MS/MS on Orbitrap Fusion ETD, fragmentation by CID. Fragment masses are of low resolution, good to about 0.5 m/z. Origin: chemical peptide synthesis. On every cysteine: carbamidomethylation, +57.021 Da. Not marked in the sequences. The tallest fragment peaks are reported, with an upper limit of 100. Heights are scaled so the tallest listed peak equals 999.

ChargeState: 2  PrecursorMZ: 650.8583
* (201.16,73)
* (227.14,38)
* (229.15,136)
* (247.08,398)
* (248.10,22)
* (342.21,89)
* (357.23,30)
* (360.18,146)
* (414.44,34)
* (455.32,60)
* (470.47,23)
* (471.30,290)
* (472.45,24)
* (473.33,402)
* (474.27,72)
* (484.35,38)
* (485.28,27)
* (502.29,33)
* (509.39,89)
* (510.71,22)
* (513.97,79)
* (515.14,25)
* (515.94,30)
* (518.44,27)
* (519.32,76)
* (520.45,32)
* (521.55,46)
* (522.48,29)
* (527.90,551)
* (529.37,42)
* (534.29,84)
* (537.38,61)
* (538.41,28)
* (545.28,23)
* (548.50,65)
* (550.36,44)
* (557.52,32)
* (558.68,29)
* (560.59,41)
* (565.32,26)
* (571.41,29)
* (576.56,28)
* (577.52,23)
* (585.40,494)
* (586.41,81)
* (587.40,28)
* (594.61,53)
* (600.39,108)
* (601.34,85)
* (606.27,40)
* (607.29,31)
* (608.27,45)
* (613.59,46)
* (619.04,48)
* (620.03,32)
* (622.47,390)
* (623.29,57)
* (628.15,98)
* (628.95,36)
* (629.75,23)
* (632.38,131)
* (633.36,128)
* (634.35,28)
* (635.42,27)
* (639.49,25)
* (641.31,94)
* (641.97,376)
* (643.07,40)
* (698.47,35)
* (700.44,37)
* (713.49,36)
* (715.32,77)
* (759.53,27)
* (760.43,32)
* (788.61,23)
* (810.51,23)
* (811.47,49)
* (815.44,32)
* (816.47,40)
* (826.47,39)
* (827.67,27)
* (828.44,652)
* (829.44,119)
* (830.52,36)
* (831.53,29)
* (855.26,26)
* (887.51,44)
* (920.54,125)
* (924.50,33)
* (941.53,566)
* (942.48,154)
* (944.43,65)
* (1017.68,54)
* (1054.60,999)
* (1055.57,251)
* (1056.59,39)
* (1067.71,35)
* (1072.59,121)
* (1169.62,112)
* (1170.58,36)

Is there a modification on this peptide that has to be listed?
None.

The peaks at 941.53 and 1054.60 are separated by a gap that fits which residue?
gap=113.07; residue=leucine or isoleucine (L/I); residue mass=113.08

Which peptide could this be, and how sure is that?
{"DIKDENILIDL": "99%"}

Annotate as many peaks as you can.
* 1054.60 = b9+
* 828.44 = b7+
* 941.53 = b8+
* 527.90 = b9++ or y9-H2O++
* 585.40 = b10++
* 473.33 = y4+
* 247.08 = y2+
* 641.97 = prec-H2O++
* 471.30 = b8++
* 942.48 = b8+ M+1
* 360.18 = y3+
* 229.15 = b2+
* 1072.59 = y9+
* 829.44 = y7+
* 1169.62 = b10+
* 342.21 = y3-H2O+
* 601.34 = b5+
* 586.41 = y5+
* 715.32 = b6+
* 201.16 = a2+
* 474.27 = y4+ M+1
* 944.43 = y8+
* 700.44 = y6+
* 830.52 = y7+ M+1
* 1170.58 = b10+ M+1
* 924.50 = b8-NH3+
* 357.23 = b3+
* 587.40 = y5+ M+1
* 810.51 = b7-H2O+